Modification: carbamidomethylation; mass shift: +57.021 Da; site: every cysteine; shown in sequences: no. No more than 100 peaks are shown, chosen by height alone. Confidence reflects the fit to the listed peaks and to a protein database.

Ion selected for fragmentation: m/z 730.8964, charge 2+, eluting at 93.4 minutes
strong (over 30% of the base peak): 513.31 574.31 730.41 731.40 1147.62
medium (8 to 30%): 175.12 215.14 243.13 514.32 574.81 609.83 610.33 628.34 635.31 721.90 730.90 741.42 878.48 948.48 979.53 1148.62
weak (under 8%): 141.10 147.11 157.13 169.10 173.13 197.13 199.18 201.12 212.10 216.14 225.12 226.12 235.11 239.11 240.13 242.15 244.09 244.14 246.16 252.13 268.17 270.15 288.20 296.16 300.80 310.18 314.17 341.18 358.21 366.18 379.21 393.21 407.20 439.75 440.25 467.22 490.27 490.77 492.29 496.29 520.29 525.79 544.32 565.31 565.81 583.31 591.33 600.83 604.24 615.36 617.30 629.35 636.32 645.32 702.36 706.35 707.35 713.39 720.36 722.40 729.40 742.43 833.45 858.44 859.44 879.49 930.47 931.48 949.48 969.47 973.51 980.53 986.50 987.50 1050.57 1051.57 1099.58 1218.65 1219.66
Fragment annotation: [(141.10, "int AP-CO"), (169.10, "int AP"), (175.12, "y1"), (215.14, "a2"), (216.14, "a2+i"), (225.12, "b2-H2O"), (226.12, "int PQ"), (239.11, "int TH"), (240.13, "int APA"), (242.15, "int QL"), (243.13, "b2"), (244.14, "b2+i"), (252.13, "int PAT-H2O"), (270.15, "int PAT"), (288.20, "y2"), (296.16, "b3-H2O"), (314.17, "b3"), (341.18, "int APAT"), (366.18, "int HLD"), (393.21, "b4-H2O"), (407.20, "int PATH"), (439.75, "y7²⁺"), (440.25, "y7²⁺+i"), (467.22, "int THLD"), (490.27, "y8²⁺"), (490.77, "y8²⁺+i"), (496.29, "y4-NH3"), (513.31, "y4"), (514.32, "y4+i"), (520.29, "int PATHL"), (525.79, "y9²⁺"), (574.31, "y10²⁺"), (574.81, "y10²⁺+i"), (583.31, "b6"), (600.83, "y11-H2O²⁺"), (609.83, "y11²⁺"), (610.33, "y11²⁺+i"), (628.34, "y5"), (629.35, "y5+i"), (635.31, "int PATHLD"), (636.32, "int PATHLD+i"), (702.36, "b7-H2O"), (720.36, "b7"), (721.90, "parent-H2O²⁺"), (722.40, "parent-H2O²⁺+i"), (730.90, "parent²⁺"), (741.42, "y6"), (742.43, "y6+i"), (833.45, "b8"), (878.48, "y7"), (879.49, "y7+i"), (930.47, "b9-H2O"), (931.48, "b9-H2O+i"), (948.48, "b9"), (949.48, "b9+i"), (979.53, "y8"), (980.53, "y8+i"), (1050.57, "y9"), (1051.57, "y9+i"), (1147.62, "y10"), (1148.62, "y10+i"), (1218.65, "y11"), (1219.66, "y11+i")]
ID: EIAPATHLDPQLR
Conf.: confident, 99%
PTMs: none | Error: -0.1 ppm | Protein's organism: Rattus norvegicus | Cleavage: one end was not made by the enzyme | Residues whose order the peaks leave open: E1-I2, P10-Q11

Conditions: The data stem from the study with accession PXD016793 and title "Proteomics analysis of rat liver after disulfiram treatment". The sample derives from Rattus norvegicus. The sample: strain: Sprague-Dawley; material: liver; treatment: none (standard diet alone); dose: 0 mg/kg body weight; medium: standard diet; time: 12 weeks. Digestion enzyme: trypsin. Instrument: Q Exactive, HCD.